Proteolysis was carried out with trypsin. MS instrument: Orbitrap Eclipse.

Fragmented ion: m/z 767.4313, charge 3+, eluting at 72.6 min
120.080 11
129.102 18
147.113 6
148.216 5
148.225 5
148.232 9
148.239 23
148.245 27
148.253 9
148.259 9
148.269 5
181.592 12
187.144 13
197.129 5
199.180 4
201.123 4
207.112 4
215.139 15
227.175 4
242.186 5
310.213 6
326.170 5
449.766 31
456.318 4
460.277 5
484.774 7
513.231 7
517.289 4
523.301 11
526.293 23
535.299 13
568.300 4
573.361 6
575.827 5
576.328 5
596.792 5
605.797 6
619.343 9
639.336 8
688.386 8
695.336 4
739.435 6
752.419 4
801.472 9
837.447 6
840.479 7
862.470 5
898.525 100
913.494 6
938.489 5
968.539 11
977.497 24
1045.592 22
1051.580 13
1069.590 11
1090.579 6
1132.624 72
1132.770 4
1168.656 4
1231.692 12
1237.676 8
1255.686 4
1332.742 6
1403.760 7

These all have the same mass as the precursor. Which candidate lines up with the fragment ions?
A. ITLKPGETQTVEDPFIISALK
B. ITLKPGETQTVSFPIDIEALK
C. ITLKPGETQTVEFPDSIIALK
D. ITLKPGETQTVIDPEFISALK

B

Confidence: confident, 99%
Fragment annotation: 898.525 (y8) | 1132.624 (y10) | 449.766 (y8++) | 526.293 (b10-H2O++) | 1045.592 (y9) | 129.102 (y1-H2O) | 215.139 (b2) | 1051.580 (b10-H2O) | 535.299 (b10++) | 187.144 (a2) | 1231.692 (y11) | 968.539 (b9) | 523.301 (y9++) | 120.080 (Imm-F) | 1069.590 (b10) | 801.472 (y7) | 619.343 (b12-H2O++) | 688.386 (y6) | 639.336 (internal PIDIEA) | 1237.676 (b12-H2O) | 484.774 (b9++) | 840.479 (b8) | 513.231 (internal PGETQ) | 573.361 (y5) | 147.113 (y1) | 310.213 (b3-H2O) | 1332.742 (y12) | 739.435 (b7) | 576.328 (b11-H2O++ isotope) | 575.827 (b11-H2O++) | 242.186 (y2-H2O) | 326.170 (internal PID) | 460.277 (y4) | 197.129 (b2-H2O) | 1255.686 (b12) | 201.123 (internal TV) | 456.318 (b4) | 1168.656 (b11) | 568.300 (internal PIDIE)